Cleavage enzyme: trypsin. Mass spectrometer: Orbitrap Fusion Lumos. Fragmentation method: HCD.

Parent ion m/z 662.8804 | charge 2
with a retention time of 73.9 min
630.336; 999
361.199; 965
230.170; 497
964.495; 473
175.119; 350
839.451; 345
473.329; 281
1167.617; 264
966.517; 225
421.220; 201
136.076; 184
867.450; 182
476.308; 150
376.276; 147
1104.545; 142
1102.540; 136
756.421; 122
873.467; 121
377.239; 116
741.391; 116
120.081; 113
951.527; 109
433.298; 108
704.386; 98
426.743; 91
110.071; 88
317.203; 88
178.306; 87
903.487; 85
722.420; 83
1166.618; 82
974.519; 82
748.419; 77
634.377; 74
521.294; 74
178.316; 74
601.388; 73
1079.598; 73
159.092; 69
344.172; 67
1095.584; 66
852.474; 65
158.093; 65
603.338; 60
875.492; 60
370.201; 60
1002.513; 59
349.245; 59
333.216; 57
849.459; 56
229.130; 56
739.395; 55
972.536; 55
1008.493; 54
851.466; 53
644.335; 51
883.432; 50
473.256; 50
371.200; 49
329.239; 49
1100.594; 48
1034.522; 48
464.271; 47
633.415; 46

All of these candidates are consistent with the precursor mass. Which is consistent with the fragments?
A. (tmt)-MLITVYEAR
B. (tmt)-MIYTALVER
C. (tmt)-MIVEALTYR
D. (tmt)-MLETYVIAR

(tmt)-MLETYVIAR, candidate D. Matched fragment ions of the b and y series: 3 for A, 2 for B, 2 for C and 8 for D.

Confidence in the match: 0.99
Matched peaks:
- 230.170: whole tag
- 175.119: y(1)
- 839.451: a(5)
- 966.517: b(6)
- 136.076: imm(Y)
- 867.450: b(5)
- 704.386: b(4)
- 722.420: y(6)
- 1079.598: b(7)
- 158.093: y(1)-NH3
- 603.338: b(3)
- 333.216: a(1)
- 229.130: y(2)-NH3
- 851.466: y(7)